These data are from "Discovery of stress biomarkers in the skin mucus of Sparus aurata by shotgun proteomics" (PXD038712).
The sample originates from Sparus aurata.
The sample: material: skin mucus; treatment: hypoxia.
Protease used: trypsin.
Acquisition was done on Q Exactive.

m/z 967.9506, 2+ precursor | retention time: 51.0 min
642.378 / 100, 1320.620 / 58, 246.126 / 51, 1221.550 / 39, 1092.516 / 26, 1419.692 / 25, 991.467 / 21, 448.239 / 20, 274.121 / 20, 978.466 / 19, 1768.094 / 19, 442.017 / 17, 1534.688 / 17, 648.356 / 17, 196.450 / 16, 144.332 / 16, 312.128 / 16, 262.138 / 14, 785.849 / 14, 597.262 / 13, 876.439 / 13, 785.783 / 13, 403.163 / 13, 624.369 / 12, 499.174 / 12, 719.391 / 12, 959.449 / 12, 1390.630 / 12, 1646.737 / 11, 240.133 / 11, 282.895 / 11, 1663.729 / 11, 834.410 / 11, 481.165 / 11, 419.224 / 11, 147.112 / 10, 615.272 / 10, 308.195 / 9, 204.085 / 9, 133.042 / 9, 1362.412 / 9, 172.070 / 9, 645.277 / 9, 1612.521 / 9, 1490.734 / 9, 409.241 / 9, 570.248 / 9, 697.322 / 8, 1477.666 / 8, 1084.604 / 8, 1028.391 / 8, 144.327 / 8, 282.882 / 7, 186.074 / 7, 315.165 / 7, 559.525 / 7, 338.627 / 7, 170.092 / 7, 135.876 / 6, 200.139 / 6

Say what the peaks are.
y1 +K = 147.112, y2 +D = 262.138, y4 +SV = 448.239, y6 +SL = 648.356, y7 +A = 719.391, y8 +D = 834.410, y10 +GS = 978.466, y11 +N = 1092.516, y12 +E = 1221.550, y13 +V = 1320.620, y14 +V = 1419.692, y15 +A = 1490.734, b7 = 615.272, b6-17 = 499.174, b7-18 = 597.262, b8-17 = 697.322, prec-17^2+ = 959.449, int GSAV = 315.165

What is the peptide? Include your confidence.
{"GENGSAVVENGSDASLSVDK": "secure, 99%"}
Another precursor seems to contribute: C(+57.02)IEGSGDQVDTNELSGGAK/2 at m/z 968.93, with b2 = 274.121, b3 = 403.163, y5 = 419.224, y9 = 876.439, y10 = 991.467, y15 = 1477.666, y16 = 1534.688, y17 = 1663.729